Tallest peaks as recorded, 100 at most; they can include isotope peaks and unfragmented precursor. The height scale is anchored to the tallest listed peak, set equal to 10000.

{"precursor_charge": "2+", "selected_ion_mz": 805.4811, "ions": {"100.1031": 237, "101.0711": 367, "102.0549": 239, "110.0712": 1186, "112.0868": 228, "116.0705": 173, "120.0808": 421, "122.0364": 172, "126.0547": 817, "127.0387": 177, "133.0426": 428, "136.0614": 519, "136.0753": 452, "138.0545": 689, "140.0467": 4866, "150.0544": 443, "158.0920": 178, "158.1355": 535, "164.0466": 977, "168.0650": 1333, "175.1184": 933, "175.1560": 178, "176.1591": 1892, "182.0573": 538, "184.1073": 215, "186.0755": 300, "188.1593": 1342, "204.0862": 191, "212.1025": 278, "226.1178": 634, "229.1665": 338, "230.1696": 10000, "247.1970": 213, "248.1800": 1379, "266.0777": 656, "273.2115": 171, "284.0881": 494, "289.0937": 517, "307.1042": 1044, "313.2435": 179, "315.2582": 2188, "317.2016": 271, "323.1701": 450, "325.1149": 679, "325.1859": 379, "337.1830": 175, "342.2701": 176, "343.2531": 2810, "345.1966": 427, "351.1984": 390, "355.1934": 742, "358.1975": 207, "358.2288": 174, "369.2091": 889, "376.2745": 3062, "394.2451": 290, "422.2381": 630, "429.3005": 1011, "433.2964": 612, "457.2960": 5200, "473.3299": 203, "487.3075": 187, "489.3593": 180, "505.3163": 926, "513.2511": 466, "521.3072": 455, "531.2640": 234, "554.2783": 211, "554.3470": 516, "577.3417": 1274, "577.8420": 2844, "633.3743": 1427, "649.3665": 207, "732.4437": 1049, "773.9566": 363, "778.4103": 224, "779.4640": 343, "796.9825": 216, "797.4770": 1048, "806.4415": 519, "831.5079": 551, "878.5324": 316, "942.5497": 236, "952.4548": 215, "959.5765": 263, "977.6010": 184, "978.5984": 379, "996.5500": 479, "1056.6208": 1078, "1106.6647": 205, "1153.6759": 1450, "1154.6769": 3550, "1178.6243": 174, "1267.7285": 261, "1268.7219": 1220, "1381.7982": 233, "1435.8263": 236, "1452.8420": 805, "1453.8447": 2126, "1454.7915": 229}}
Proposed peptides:
* (tmt)-LNPPQVVQEK(tmt) | highly likely
Mods: a TMT 6/10/11-plex tag on the N-terminus and a TMT 6/10/11-plex tag on K10
Backbone bonds with an ion: 9 of 9
Protein match: TOM1-like protein 2 (NEMVEDRAFT_v1g100273, A7S0W4)
Position in protein: 107-116
Protein's organism: Nematostella vectensis
Observed mass: 1608.948 Da
Order not shown by the fragments: none
Peak labels: 376.2745 (y1 +K(tmt)); 505.3163 (y2 +E); 633.3743 (y3 +Q); 732.4437 (y4 +V); 831.5079 (y5 +V); 959.5765 (y6 +Q); 1056.6208 (y7 +P); 1153.6759 (y8 +P); 577.3417 (y8^2); 1267.7285 (y9 +N); 343.2531 (b1 +(tmt)-L); 457.2960 (b2 +N); 554.3470 (b3 +P); 779.4640 (b5 +PQ); 878.5324 (b6 +V); 977.6010 (b7 +V); 487.3075 (y2-18); 942.5497 (y6-17); 315.2582 (a1); 429.3005 (a2); 323.1701 (internal-PPQ); 325.1859 (internal-PQV); 422.2381 (internal-PPQV); 521.3072 (internal-PPQVV); 649.3665 (internal-PPQVVQ); 101.0711 (imm Q); 102.0549 (imm E); 230.1696 (whole tag)

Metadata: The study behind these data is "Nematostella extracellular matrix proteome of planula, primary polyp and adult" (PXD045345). The biological material was derived from Nematostella vectensis. Experimental condition: material: decellularized mesoglea (extracellular matrix). Digestion protease: trypsin. The mass spectrometer was Q Exactive.